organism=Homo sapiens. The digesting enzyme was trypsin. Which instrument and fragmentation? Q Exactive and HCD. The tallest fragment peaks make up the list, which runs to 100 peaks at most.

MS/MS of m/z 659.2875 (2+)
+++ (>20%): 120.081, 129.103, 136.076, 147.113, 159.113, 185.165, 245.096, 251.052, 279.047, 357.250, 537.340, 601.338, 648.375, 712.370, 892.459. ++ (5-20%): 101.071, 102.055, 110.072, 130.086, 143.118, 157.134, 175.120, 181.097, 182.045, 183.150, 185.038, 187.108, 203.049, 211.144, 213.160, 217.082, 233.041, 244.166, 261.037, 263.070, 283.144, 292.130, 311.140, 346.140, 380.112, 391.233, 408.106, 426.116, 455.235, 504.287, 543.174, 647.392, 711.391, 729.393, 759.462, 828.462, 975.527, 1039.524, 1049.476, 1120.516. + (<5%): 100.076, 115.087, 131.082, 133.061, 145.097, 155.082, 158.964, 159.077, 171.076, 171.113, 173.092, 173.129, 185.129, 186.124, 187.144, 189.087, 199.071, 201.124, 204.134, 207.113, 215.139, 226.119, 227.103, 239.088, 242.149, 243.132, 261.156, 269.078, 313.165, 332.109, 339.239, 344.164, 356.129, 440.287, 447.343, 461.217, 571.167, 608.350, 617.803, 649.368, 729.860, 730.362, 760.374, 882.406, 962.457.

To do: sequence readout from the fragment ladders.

Precursor neutral mass is 1316.560 Da (m/z 659.2875, charge state 2+).

y fragments, read from the C-terminus, starting with one water and one proton (19.018):
y1 147.113: +128.095 = K
y3 357.250: +210.137 = a gap that could be L/I + P
y4 504.287: +147.037 = M(+15.99)
y5 601.338: +97.051 = P
y6 729.393: +128.055 = Q
y7 892.459: +163.066 = Y
y8 1039.524: +147.065 = F
Beyond the last y ion, up to the whole peptide (MH+): 278.04 = a gap that could be C(+45.99) + E

For the b series, read from the N-terminus and start from a proton (1.007):
b2 279.047: +278.040 = a gap that could be C(+45.99) + E
b3 426.116: +147.069 = F

Result: <gap 278.040>FYQPM(+15.99)<gap 210.137>K, incomplete where a mass is shown.

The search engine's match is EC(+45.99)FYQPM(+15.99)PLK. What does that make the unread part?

The gap of 278.040 is EC(+45.99), calculated 278.039.
The gap of 210.137 is PL, calculated 210.137.
The peptide's calculated mass is 1316.560 Da.

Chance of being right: 99%
Interpreted peaks:
101.07  Imm-Q
102.06  a1
120.08  Imm-F
129.10  y1-H2O
130.09  y1-NH3
136.08  Imm-Y
147.11  y1
183.15  int PL-CO
211.14  int PL
226.12  int QP
245.10  int PM(+15.99)
251.05  a2
261.04  b2-H2O
279.05  b2
283.14  int FY-CO
292.13  int YQ
311.14  int FY
339.24  y3-H2O
357.25  y3
408.11  b3-H2O
426.12  b3
440.29  y4-CH4SO
455.24  int PM(+15.99)PL
504.29  y4
537.34  y5-CH4SO
571.17  b4-H2O
601.34  y5
712.37  y6-NH3
729.39  y6
828.46  y7-CH4SO
892.46  y7
975.53  y8-CH4SO
1039.52  y8